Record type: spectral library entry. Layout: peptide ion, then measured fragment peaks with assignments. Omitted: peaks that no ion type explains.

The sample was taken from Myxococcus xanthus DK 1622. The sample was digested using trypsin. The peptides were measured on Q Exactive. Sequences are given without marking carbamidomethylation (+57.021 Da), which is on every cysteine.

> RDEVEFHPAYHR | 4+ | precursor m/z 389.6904
(110.072,100) Imm-H / (120.081,26) Imm-F / (136.076,11) Imm-Y / (175.119,27) y1 / (272.135,22) b2 / (285.134,11) internal FH
(312.179,4) y2 / (322.168,5) y5++ / (373.183,16) a3 / (396.166,8) internal EFH-H2O / (401.178,35) b3 / (414.178,5) internal EFH
(475.241,5) y3 / (500.246,6) b4 / (519.749,4) y8-H2O++ / (546.281,9) y4 / (643.331,45) y5
P(correct): 0.99

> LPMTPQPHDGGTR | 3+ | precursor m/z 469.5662
(101.072,26) Imm-Q / (104.053,10) Imm-M / (110.072,75) Imm-H / (175.119,42) y1 / (183.149,21) a2 / (211.145,13) b2
(321.652,14) y6++ / (330.148,19) internal PMT / (370.177,33) y7++ / (390.210,29) y4 / (425.201,9) y8-H2O++ / (425.695,21) y8-NH3++
(431.873,19) y12+++ / (482.733,44) y9++ / (505.236,18) y5 / (533.257,39) y10++ / (739.348,100) y7 / (964.459,26) y9
P(correct): 0.99

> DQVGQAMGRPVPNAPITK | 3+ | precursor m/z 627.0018
(130.086,9) y1-NH3 / (147.113,17) y1 / (186.087,6) internal GQ / (187.144,7) internal IT-CO / (215.139,5) internal IT / (216.098,9) a2
(226.083,12) b2-H2O / (227.066,21) b2-NH3 / (230.150,6) y2-H2O / (244.093,100) b2 / (248.160,25) y2 / (283.139,5) internal PNA
(285.156,5) internal QVG / (312.192,6) internal PIT / (343.162,8) b3 / (458.297,22) y4 / (529.335,4) y5 / (640.857,8) y12++
(676.379,20) y13++ / (740.425,20) y7 / (760.404,6) y15-NH3++ / (768.919,52) y15++ / (818.454,26) y16++ / (936.554,5) y9
P(correct): 0.99